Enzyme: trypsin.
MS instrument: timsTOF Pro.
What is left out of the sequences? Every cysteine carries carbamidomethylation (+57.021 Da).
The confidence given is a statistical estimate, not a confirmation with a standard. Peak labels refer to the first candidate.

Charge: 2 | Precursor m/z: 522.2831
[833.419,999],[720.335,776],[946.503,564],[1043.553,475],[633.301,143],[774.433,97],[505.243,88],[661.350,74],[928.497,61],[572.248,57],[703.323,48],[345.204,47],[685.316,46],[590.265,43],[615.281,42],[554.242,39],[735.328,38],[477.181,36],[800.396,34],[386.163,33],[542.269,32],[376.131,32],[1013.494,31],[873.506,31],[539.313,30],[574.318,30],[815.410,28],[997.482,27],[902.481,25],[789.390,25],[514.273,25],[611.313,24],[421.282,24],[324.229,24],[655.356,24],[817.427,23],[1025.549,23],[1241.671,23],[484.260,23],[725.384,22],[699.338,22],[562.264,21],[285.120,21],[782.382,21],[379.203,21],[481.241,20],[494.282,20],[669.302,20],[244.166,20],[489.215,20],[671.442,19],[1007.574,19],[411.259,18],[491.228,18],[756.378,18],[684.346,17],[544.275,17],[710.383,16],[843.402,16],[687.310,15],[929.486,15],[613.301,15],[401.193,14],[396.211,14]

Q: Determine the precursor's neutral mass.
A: Taking the proton mass 1.00728 off the m/z and then multiplying by 2 gives 1042.552 Da.

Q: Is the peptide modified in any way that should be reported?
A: No modifications to list.

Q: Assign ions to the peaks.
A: 244.166 [y2], 505.243 [y4], 633.301 [y5], 720.335 [y6], 833.419 [y7], 946.503 [y8], 324.229 [b3], 411.259 [b4], 539.313 [b5], 800.396 [b7], 815.410 [y7-18], 928.497 [y8-18], 929.486 [y8-17], 782.382 [b7-18], 1043.553 [precursor], 376.131 [int(SQC)], 489.215 [int(ISQC)]

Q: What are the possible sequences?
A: PLISQCTPK (99%)

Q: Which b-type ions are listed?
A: b3, b4, b5 and b7.

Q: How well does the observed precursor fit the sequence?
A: Calculated m/z: 522.2813; error: +3.4 ppm.

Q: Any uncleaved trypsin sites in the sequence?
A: No missed cleavages.

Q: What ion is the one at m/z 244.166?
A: The ion observed at m/z 244.166 is y2. It represents the last 2 residues (PK), charge 1+.